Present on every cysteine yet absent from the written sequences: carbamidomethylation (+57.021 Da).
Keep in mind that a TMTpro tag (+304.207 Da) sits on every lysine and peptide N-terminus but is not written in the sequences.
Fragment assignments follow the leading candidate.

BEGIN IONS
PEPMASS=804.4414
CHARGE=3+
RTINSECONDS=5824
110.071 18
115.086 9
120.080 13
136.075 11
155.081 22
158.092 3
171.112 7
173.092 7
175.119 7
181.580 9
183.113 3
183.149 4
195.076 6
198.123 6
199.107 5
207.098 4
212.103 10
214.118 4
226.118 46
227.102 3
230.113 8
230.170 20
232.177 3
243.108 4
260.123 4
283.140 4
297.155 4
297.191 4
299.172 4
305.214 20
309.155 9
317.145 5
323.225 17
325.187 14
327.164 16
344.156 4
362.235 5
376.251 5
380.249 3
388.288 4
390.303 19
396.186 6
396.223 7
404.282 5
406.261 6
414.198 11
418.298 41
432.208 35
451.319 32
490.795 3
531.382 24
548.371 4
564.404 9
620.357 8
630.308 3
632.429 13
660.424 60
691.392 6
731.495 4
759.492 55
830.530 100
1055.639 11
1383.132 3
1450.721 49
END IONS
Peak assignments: 207.098 = y2, 432.208 = y5, 630.308 = y7, 418.298 = b1, 531.382 = b2, 660.424 = b3, 759.492 = b4, 830.530 = b5, 1055.639 = b7, 260.123 = y3-H2O, 317.145 = y4-H2O, 414.198 = y5-H2O, 390.303 = a1, 632.429 = a3, 731.495 = a4, 155.081 = PG internal, 171.112 = VA internal, 173.092 = AT internal, 198.123 = PQ-CO internal, 199.107 = PT internal, 212.103 = NP internal, 214.118 = NV internal, 226.118 = PQ internal, 230.113 = TQ internal, 243.108 = QN internal, 297.155 = APQ internal, 299.172 = QVA internal, 325.187 = PQV internal, 327.164 = TPGA internal, 344.156 = TQN internal, 396.223 = VAPQ internal, 305.214 = tag ion
Likeliest peptide: IIEVAPQVATQNVNPTPGATS
Match probability: 90%
Chemical formula: C99[13C]7H176N26[15N]2O35
Monoisotopic mass: 2410.3028 Da
Share of listed intensity explained: 66%
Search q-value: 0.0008
Source protein: Selenide, water dikinase 1 (Sephs1, Q8BH69)
Location: 372-392
Observed mass: 2410.302 Da
Residues whose order the peaks leave open: P6-Q7, V8-N14, P15-T16, P17-A19, T20-S21

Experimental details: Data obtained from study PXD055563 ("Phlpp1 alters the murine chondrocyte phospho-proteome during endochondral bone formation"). This one is from Mus musculus. The proteins were cleaved with trypsin. Spectra from Orbitrap Fusion Lumos.